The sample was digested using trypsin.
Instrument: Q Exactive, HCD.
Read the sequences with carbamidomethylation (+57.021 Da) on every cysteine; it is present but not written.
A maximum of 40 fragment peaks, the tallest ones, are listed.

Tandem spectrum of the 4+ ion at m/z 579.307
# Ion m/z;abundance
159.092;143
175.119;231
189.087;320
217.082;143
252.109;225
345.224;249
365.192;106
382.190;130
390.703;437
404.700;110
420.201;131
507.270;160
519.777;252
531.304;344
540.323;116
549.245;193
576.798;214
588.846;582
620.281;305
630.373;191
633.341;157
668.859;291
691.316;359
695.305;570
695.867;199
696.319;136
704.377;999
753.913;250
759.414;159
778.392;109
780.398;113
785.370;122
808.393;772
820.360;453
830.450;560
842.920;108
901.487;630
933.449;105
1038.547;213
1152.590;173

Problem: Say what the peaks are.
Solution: y1 at 175.12; y3 at 345.22; y4 at 531.30; y5 at 630.37; y6 at 759.41; y7 at 830.45; y8 at 901.49; y9 at 1038.55; y9^2 at 519.78; y10 at 1152.59; y10^2 at 576.80; y11^2 at 633.34; y12^2 at 668.86; y13^2 at 704.38; y14^2 at 753.91; b2 at 217.08; b6 at 695.31; b7 at 808.39; b7^2 at 404.70; b16^2 at 842.92; y13-NH3^2 at 695.87; a2 at 189.09; a7 at 780.40; int NH at 252.11; int LNH at 365.19; imm. W at 159.09

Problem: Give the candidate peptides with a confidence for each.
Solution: DTLNHNIVAAINHAAEVWGIR 0.99